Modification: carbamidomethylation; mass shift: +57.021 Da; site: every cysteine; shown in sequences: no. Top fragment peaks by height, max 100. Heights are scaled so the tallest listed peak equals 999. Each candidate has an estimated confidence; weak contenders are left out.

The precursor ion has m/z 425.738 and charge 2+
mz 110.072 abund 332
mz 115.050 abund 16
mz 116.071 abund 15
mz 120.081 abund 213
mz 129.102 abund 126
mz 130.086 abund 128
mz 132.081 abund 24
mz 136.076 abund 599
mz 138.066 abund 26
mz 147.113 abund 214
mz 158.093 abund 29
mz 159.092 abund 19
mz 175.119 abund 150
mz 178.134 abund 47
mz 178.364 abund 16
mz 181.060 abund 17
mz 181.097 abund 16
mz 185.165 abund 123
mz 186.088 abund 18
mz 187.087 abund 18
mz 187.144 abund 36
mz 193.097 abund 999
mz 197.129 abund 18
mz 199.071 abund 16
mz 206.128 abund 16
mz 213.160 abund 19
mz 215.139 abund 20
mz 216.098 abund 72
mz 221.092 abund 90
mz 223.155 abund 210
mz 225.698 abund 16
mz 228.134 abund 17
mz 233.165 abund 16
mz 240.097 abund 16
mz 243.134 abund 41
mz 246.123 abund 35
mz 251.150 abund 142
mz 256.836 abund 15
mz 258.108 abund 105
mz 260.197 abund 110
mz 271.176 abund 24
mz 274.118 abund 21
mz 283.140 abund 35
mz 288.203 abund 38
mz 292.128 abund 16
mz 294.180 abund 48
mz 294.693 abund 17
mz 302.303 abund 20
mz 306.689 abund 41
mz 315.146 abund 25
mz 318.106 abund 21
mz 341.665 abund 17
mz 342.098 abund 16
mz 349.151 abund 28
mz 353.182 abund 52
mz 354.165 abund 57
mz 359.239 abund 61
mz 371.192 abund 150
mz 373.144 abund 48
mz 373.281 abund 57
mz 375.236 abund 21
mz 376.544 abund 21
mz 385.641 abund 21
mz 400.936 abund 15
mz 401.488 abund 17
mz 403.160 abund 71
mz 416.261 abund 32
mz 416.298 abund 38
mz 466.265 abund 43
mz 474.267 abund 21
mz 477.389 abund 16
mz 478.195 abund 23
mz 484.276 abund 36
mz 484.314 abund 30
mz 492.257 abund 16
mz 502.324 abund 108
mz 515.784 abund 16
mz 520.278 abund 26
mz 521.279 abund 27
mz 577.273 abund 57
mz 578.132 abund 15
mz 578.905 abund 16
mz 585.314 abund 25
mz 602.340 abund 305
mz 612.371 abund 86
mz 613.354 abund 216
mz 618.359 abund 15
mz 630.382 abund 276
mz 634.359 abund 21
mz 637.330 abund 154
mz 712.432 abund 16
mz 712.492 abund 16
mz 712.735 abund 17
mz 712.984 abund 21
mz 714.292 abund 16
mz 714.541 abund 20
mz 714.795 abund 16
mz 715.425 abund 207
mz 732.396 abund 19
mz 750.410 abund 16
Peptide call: GYQELIK (0.99)
Explained intensity: 50% | Bonds covered: 5 of 6 | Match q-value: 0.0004 | Taxon: Phaffia rhodozyma | Residues whose order the peaks leave open: G1-Y2
Interpreted peaks: 129.102: y1-H2O; 130.086: y1-NH3; 136.076: immonium Y; 147.113: y1; 193.097: a2; 215.139: int(EL-CO); 221.092: b2; 240.097: int(QE-H2O); 243.134: int(EL); 258.108: int(QE); 260.197: y2; 292.128: int(YQ); 306.689: y5-H2O++; 349.151: b3; 353.182: int(QEL-H2O); 371.192: int(QEL); 373.281: y3; 478.195: b4; 484.276: int(QELI); 484.314: y4-H2O; 502.324: y4; 612.371: y5-H2O; 613.354: y5-NH3; 630.382: y5

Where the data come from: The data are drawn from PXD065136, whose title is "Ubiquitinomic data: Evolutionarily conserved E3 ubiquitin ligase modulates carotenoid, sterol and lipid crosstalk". The sample under study is from Phaffia rhodozyma. Sample details: strain: CBS 6938; material: cells; time: 12 h culture; extract: K-ε-GG ubiquitin remnant peptide enrichment. Digestion of the proteins employed trypsin. Mass spectrometer Q Exactive HF-X, fragmentation HCD.